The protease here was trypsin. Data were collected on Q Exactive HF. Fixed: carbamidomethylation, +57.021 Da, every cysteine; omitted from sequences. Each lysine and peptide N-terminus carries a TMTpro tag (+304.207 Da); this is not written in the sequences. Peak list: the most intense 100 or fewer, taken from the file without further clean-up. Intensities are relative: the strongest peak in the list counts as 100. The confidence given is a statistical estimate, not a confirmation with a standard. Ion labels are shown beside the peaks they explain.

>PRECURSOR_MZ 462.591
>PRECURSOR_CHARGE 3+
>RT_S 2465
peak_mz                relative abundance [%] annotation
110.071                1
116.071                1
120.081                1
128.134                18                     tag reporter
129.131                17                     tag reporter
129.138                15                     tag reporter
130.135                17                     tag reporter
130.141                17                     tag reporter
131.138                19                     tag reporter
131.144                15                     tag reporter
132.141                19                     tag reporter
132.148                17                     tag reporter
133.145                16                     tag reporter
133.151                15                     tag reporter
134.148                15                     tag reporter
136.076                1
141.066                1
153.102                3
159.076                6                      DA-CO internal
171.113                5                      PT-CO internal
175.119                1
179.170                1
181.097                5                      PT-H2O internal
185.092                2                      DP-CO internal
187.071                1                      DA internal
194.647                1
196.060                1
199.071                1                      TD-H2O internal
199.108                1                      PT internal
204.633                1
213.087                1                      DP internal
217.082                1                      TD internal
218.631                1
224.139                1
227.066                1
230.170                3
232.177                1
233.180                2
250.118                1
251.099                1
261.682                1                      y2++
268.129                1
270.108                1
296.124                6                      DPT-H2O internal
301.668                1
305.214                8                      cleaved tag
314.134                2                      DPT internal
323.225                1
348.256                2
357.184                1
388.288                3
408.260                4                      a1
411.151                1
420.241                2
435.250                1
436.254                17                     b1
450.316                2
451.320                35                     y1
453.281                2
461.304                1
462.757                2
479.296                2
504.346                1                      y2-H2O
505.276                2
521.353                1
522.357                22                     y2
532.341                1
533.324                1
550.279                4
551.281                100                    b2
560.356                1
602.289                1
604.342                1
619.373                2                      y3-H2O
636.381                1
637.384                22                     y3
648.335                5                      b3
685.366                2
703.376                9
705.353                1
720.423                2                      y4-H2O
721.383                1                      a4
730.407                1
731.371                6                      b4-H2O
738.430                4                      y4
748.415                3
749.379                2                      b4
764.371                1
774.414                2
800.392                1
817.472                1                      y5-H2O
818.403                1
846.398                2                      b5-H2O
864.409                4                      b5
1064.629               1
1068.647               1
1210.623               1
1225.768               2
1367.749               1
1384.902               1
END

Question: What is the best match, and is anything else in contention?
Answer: MDPTDAK, probability 99%

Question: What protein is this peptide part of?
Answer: Hsp90 co-chaperone Cdc37 (Cdc37, Q63692), residues 325 to 331.

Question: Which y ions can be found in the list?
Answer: y1, y2, y3 and y4.